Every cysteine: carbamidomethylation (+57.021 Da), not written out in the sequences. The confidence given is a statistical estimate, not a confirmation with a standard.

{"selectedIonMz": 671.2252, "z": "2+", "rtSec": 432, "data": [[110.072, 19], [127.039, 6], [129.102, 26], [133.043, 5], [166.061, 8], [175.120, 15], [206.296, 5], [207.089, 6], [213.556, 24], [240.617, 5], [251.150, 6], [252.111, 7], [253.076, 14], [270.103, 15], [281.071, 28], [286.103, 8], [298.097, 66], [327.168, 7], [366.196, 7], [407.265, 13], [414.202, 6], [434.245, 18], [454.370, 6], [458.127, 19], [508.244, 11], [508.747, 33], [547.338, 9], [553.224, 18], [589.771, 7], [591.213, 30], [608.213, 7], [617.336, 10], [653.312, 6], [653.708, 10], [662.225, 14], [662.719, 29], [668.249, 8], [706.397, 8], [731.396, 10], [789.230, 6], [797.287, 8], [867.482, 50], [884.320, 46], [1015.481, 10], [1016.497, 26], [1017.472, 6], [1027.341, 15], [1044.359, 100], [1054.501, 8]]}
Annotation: 110.072 [imm(H)] | 133.043 [a1] | 175.120 [y1] | 270.103 [a2] | 298.097 [b2] | 458.127 [b3] | 553.224 [y4] | 591.213 [y9++] | 662.225 [precursor-H2O++] | 662.719 [precursor-NH3++] | 668.249 [y5] | 789.230 [b6] | 797.287 [y6] | 884.320 [y7] | 1027.341 [y8-NH3] | 1044.359 [y8]
Potential peptides:
* CHCSEDCMSR | 99%
Formula: C47H76N18O20S4; Bond coverage: 7 of 9; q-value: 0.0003; Observed mass: 1340.436 Da

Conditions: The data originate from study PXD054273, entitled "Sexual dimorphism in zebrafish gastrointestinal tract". Source species: Danio rerio. Sample conditions: material: gastrointestinal tract. Protease: trypsin. Instrument and fragmentation method: Q Exactive HF, HCD.